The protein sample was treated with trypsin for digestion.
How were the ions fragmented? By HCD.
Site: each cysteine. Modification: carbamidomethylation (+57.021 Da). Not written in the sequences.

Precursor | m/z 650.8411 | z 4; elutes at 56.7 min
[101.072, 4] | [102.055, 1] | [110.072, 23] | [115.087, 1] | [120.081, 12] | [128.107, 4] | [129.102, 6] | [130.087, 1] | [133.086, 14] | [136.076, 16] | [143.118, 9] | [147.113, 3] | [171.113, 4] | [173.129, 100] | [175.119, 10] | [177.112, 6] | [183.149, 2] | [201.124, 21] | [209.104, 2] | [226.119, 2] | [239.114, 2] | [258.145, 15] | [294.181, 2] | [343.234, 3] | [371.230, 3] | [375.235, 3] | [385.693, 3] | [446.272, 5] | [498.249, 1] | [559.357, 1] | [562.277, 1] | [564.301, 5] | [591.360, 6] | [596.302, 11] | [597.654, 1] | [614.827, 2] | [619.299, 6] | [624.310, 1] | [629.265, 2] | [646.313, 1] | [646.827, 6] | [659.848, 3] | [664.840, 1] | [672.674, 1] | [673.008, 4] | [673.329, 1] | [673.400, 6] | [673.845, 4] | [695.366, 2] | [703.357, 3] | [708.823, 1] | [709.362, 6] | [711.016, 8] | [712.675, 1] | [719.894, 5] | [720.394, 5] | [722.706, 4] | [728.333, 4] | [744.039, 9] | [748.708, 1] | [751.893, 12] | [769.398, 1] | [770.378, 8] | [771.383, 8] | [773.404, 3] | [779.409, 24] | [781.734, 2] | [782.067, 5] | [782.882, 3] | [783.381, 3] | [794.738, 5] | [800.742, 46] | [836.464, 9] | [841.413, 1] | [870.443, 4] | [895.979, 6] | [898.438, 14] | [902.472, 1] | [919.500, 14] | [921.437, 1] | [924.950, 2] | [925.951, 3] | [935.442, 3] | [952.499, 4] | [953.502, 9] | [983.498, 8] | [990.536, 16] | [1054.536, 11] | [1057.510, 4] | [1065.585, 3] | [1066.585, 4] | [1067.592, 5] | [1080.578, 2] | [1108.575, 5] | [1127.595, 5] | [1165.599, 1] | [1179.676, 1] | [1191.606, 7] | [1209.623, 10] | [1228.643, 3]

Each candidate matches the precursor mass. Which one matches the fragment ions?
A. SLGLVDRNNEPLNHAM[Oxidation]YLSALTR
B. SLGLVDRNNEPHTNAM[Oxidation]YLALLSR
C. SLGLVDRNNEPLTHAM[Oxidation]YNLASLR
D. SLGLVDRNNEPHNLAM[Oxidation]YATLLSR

SLGLVDRNNEPLTHAM[Oxidation]YNLASLR, option C.

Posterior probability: 0.99
Fragment ions: 175.119 y1 | 375.235 y3 | 446.272 y4 | 559.357 y5 | 673.400 y6 | 836.464 y7 | 983.498 y8 | 1054.536 y9 | 1191.606 y10 | 596.302 y10 2+ | 646.827 y11 2+ | 751.893 y13 2+ | 672.674 y17 3+ | 711.016 y18 3+ | 744.039 y19 3+ | 781.734 y20 3+ | 800.742 y21 3+ | 201.124 b2 | 258.145 b3 | 371.230 b4 | 919.500 y8-CH4SO | 990.536 y9-CH4SO | 1127.595 y10-CH4SO | 564.301 y10-CH4SO 2+ | 1228.643 y11-CH4SO | 614.827 y11-CH4SO 2+ | 719.894 y13-CH4SO 2+ | 1057.510 y18-NH3 2+ | 173.129 a2 | 343.234 a4 | 143.118 int LG-CO | 171.113 int LG | 209.104 int HA | 239.114 int TH | 102.055 imm(E) | 110.072 imm(H) | 136.076 imm(Y) | 720.394 y13-CH4SO 2+ M+1